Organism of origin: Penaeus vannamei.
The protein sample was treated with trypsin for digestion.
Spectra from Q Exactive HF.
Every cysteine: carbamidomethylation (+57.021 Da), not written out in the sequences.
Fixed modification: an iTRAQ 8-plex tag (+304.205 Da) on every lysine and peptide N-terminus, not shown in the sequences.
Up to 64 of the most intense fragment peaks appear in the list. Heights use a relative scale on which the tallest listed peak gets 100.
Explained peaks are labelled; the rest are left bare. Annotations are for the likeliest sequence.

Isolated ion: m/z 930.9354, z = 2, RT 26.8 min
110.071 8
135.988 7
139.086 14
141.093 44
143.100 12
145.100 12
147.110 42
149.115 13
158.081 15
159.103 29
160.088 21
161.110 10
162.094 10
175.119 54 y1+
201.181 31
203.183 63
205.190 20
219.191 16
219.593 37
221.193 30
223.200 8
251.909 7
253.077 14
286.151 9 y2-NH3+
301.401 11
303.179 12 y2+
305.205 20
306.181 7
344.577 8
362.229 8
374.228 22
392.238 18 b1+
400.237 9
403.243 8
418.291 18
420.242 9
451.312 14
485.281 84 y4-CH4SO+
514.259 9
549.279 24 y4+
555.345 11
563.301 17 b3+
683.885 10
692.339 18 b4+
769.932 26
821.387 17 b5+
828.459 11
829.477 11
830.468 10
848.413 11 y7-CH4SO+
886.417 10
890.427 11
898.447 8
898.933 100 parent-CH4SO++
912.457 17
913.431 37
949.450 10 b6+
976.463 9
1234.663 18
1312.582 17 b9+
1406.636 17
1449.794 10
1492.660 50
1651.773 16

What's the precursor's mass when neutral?
It comes to 1859.856 Da, via (m/z − 1.00728) × 2.

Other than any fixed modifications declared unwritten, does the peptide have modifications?
Yes, the peptide is modified: oxidation on M10.

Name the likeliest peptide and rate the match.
{"SGNEEQFTDM[+15.9949]VQR": "near certain"}

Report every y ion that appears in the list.
y1, y2 and y4.